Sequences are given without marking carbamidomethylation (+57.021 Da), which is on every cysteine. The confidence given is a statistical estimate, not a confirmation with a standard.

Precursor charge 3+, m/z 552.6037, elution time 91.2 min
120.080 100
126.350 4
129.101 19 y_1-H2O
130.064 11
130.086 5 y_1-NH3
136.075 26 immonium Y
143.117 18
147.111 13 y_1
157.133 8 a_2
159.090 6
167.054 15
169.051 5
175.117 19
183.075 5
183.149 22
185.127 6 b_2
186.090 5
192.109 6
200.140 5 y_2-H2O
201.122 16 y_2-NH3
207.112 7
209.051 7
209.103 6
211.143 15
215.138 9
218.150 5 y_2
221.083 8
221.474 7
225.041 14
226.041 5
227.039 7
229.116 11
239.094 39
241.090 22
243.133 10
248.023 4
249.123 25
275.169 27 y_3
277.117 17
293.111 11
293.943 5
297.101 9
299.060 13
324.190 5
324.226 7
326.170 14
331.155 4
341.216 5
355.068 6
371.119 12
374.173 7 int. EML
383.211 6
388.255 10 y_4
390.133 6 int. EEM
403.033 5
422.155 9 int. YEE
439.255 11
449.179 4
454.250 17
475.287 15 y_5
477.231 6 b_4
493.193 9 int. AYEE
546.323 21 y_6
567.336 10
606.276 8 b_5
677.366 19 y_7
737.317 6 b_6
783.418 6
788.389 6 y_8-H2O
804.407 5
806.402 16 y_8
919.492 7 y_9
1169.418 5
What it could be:
1) IAYEEMLEMASLGAK - secure, 99%
Mods: none
Formula: C72H118N16O24S2
Theoretical neutral mass: 1654.7946 Da
Mass error: -3.2 ppm
Bond coverage: 12 of 14
From protein: Aspartokinase (lysC, A0A0K2GIY5)
Residues: 195-209
Observed mass: 1654.789 Da
Order not fixed by the main ion series: I1-A2, Y3-E4

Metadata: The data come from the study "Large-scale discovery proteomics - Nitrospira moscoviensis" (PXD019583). Species: Nitrospira moscoviensis. Recorded for this sample: run type: fraction series; strain: M-1; genome: NZ_CP011801.1; material: cells; medium: NOB mineral salts medium with nitrite; setting: membrane bioreactor, steady state; extract: soluble protein fraction, high pH reversed-phase fractionated; fraction: high pH fraction 6. The digestion used trypsin. Instrument used: Q Exactive.